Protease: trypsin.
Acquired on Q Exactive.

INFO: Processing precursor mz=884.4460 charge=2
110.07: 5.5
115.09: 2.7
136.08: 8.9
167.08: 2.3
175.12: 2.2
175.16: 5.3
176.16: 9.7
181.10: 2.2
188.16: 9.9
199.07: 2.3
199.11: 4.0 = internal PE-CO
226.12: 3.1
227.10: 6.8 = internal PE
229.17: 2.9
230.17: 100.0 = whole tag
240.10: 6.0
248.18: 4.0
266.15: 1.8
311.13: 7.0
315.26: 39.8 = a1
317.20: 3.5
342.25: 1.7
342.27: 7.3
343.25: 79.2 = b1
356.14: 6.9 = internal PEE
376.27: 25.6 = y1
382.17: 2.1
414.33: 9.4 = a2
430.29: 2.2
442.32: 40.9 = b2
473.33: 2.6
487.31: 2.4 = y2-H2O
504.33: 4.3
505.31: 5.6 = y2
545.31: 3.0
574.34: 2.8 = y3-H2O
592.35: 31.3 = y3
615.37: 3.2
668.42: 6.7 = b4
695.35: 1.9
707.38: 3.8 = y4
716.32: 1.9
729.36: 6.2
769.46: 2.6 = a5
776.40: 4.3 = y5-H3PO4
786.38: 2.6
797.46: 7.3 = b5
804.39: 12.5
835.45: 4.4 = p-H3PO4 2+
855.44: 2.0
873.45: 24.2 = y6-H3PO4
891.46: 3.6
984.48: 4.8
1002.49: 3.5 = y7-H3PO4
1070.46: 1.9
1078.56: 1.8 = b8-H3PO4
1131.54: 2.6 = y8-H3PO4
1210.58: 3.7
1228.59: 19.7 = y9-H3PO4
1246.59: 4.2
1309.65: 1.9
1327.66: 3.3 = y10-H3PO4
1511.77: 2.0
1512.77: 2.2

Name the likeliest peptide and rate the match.
- (tmt)-IVPEEPS(ph)DSEK(tmt)	99%

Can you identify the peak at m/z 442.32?
m/z: 442.32 | Ion: b2 | Description: the first 2 residues (IV), charge 1+

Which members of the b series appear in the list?
b1, b2, b4 and b5.

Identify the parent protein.
Protein phosphatase 1 regulatory subunit 15B (PPP1R15B, Q5SWA1), residues 502 to 512.

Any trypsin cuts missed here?
None present.